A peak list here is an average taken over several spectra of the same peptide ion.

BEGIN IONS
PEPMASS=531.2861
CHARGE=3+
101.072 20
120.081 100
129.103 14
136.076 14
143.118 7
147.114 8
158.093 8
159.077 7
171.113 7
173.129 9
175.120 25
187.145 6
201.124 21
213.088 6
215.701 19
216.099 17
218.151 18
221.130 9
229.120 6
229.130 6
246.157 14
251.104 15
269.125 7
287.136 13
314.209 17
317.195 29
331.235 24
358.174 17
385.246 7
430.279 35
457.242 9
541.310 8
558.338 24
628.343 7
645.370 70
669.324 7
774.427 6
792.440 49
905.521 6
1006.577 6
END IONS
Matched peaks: 175.120 (y1 +R) | 246.157 (y2 +A) | 317.195 (y3 +A) | 430.279 (y4 +L) | 558.338 (y5 +Q) | 645.370 (y6 +S) | 792.440 (y7 +F) | 905.521 (y8 +L) | 1006.577 (y9 +T) | 159.077 (b2 +AS) | 287.136 (b3 +Q) | 358.174 (b4 +A) | 457.242 (b5 +V) | 158.093 (y1-NH3) | 229.130 (y2-NH3) | 541.310 (y5-NH3) | 628.343 (y6-NH3) | 774.427 (y7-H2O) | 269.125 (b3-H2O) | 669.324 (b7-H2O) | 143.118 (AV-CO internal) | 171.113 (AV internal) | 201.124 (VE-CO internal) | 216.099 (SQ internal) | 229.120 (VE internal) | 101.072 (immonium Q) | 120.081 (immonium F)
Best hit: ASQAVETLFSQLAAR
Certainty: confident, 99%
PTMs: none | Molecular formula: C69H114N20O23 | Residues the ladder does not order: A1-S2

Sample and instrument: The sample was obtained from Escherichia coli. Peptide fragmentation: HCD.